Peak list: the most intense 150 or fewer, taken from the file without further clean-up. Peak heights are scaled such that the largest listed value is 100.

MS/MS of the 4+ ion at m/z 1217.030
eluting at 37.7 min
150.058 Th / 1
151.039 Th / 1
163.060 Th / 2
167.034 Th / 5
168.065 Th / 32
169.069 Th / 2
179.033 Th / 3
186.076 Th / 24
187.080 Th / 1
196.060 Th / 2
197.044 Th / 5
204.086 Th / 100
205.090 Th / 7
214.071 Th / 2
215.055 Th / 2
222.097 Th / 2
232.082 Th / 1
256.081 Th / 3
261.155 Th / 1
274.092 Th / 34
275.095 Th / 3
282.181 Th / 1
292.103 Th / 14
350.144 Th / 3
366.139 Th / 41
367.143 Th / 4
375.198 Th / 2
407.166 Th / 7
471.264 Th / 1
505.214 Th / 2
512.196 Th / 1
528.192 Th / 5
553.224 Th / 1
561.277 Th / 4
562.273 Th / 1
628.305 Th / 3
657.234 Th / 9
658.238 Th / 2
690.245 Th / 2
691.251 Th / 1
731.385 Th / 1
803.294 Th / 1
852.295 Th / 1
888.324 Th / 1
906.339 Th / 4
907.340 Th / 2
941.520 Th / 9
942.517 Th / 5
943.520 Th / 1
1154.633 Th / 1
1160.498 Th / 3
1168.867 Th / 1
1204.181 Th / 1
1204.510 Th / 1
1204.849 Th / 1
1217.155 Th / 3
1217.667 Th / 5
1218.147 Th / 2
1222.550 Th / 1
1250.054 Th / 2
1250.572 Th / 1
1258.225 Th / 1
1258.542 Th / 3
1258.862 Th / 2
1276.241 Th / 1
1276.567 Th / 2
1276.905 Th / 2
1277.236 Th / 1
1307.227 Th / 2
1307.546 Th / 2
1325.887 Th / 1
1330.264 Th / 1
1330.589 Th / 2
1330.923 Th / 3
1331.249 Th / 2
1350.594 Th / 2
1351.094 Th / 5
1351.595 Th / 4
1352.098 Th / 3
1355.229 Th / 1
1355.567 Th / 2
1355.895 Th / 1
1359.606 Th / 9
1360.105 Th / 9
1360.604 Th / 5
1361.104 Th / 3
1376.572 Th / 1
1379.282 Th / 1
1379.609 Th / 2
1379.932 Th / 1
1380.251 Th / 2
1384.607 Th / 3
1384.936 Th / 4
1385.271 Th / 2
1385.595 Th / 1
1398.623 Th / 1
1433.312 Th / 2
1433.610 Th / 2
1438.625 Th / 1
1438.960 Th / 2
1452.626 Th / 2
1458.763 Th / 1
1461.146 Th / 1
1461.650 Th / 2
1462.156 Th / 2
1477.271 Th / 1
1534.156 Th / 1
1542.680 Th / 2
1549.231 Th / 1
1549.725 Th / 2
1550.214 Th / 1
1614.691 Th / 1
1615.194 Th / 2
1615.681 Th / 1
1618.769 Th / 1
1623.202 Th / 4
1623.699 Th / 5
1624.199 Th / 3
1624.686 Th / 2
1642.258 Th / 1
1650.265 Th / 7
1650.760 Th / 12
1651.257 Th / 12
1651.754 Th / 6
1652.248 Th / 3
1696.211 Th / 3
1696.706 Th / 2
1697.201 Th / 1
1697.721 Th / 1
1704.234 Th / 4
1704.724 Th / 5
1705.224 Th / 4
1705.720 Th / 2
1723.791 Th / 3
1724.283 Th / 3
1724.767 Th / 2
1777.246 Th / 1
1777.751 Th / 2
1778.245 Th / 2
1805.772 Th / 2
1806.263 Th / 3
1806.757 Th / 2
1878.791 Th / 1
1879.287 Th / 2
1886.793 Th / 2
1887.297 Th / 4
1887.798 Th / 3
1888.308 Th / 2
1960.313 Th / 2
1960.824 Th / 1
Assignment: M[Oxidation]HYDQSQPPYYNVTAMNVPIAVWNGGK plus an N-glycan near 1769 Da; its composition is open - 0.90
Precursor neutral mass: 4864.091 Da
Peak assignments:
- 168.065: HexNAc-2H2O oxonium
- 169.069: HexNAc-2H2O oxonium M+1
- 186.076: HexNAc-H2O oxonium
- 187.080: HexNAc-H2O oxonium M+1
- 204.086: HexNAc oxonium
- 205.090: HexNAc oxonium M+1
- 261.155: y3
- 282.181: int(PIA)
- 366.139: HexHexNAc oxonium
- 367.143: HexHexNAc oxonium M+1
- 375.198: y4
- 471.264: y9^2+
- 512.196: HexHexNAcFuc oxonium
- 528.192: Hex2HexNAc oxonium
- 561.277: y5
- 731.385: y7
- 888.324: b7-H2O
- 906.339: b7
- 907.340: b7 M+1
- 941.520: y9
- 942.517: y9 M+1
- 943.520: y9 M+2
- 1154.633: y11
- 1276.241: Y4^3+
- 1276.567: Y4^3+ M+1
- 1276.905: Y4^3+ M+2
- 1277.236: Y4^3+ M+3
- 1330.264: Y5^3+
- 1330.589: Y5^3+ M+1
- 1330.923: Y5^3+ M+2
- 1331.249: Y5^3+ M+3
- 1650.265: Y1^2+
- 1650.760: Y1^2+ M+1
- 1651.257: Y1^2+ M+2
- 1651.754: Y1^2+ M+3

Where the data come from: The proteins were cleaved with trypsin. Which fragmentation method? HCD.